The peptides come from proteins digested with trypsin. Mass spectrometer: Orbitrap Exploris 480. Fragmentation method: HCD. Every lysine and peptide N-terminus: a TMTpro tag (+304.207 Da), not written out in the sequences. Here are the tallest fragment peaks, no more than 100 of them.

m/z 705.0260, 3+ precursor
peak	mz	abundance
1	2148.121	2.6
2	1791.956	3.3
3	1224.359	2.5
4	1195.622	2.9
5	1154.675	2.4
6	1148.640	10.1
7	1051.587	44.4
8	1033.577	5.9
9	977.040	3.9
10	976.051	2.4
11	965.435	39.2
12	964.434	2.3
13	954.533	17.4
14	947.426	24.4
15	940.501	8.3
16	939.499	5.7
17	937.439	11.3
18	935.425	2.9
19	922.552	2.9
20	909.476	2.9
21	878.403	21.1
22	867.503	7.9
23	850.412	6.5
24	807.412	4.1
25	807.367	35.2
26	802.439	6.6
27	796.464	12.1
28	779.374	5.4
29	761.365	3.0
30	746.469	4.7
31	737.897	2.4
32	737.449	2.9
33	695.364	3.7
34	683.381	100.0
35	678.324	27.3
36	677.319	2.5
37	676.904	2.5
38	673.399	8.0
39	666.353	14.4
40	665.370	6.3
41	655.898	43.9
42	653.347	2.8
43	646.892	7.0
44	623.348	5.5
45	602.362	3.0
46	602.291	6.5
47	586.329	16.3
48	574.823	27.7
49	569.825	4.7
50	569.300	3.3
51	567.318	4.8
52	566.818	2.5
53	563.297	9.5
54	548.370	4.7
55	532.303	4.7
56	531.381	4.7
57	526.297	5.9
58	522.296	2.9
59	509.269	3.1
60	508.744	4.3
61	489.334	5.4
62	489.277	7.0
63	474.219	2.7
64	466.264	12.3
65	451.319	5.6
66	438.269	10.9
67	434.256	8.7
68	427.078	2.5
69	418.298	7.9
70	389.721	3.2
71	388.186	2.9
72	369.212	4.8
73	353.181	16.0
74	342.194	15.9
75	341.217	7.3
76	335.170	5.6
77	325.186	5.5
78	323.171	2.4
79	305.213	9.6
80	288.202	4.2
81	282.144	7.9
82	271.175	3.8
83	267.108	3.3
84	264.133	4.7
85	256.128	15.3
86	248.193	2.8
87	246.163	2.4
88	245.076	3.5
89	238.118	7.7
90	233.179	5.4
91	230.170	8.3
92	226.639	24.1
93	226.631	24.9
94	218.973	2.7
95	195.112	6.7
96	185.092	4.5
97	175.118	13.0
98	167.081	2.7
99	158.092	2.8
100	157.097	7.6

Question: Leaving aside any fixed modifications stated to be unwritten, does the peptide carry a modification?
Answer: No, there is none to report.

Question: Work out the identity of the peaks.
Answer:
ion	m/z
y1	175.118
y5	489.277
y6	586.329
y7	683.381
y7++	342.194
y8	796.464
y9	867.503
y10	954.533
y11	1051.587
y11++	526.297
y12	1148.640
y12++	574.823
b1	434.256
b2	563.297
b3	678.324
b4	807.367
b5	878.403
b6	965.435
y1-NH3	158.092
y6-NH3	569.300
y7-H2O	665.370
y7-NH3	666.353
y11-H2O	1033.577
b6-H2O	947.426
a4	779.374
a5	850.412
a6	937.439
int SP-CO	157.097
int SP-H2O	167.081
int SP	185.092
int PP	195.112
int ASP-H2O	238.118
int ED	245.076
int ASP	256.128
int SPP-H2O	264.133
int SPP	282.144
int PGLG	325.186
int ASPP	353.181
int PSAL	369.212
int PPSAL	466.264
int PPGLGS	509.269
tag ion	305.213

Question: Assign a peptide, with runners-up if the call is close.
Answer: EEDEASPPSALPPGLGSR 99%

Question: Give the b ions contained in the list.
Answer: b1, b2, b3, b4, b5 and b6.

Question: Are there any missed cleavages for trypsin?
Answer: No missed cleavages.

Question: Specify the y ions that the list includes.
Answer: y1, y5, y6, y7, y8, y9, y10, y11 and y12.